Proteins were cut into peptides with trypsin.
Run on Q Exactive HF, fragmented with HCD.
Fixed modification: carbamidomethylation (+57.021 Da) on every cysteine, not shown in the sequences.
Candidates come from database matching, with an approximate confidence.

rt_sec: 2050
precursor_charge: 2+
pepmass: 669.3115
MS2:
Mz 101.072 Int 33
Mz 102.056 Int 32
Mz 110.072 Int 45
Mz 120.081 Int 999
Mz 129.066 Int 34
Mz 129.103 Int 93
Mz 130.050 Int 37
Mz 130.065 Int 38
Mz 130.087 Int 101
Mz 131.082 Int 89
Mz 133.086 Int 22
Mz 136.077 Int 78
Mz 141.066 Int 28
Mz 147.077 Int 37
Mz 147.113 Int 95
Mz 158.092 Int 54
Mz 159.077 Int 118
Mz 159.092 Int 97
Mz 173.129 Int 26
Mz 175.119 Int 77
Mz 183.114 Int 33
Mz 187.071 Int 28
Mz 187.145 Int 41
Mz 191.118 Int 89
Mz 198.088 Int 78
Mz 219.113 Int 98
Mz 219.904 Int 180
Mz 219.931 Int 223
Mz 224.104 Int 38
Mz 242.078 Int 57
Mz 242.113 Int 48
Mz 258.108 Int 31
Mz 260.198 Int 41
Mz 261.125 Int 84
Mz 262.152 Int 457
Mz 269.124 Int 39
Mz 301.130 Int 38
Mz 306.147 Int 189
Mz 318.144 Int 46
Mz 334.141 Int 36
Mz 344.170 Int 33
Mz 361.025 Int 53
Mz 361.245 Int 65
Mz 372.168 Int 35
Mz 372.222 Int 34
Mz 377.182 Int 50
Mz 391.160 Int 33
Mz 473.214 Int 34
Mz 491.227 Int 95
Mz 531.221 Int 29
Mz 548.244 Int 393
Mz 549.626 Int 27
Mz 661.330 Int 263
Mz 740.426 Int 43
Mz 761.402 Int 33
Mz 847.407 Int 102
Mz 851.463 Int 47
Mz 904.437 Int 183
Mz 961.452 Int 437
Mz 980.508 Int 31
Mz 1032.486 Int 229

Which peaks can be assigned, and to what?
175.119 y1 +R | 262.152 y2 +S | 548.244 y6 | 661.330 y7 +L | 1032.486 y11 | 159.077 b2 +SA | 306.147 b3 +F | 377.182 b4 +A | 491.227 b6 +GG | 847.407 b9 +WLG | 904.437 b10 +G | 961.452 b11 +G | 158.092 y1-NH3 | 531.221 y6-NH3 | 141.066 b2-H2O | 473.214 b6-H2O | 131.082 a2 | 101.072 AG-CO internal | 129.066 AG internal | 191.118 AF-CO internal | 219.113 AF internal | 301.130 GGW internal | 372.168 AGGW internal | 120.081 immonium F | 159.092 immonium W

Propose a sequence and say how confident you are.
1. SAFAGGWLGGGDSR (90%)

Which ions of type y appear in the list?
y1, y2, y6, y7 and y11.

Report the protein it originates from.
Putative transmembrane protein (BN1205_051880, B9QH52), residues 40 to 53.

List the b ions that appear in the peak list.
b2, b3, b4, b6, b9, b10 and b11.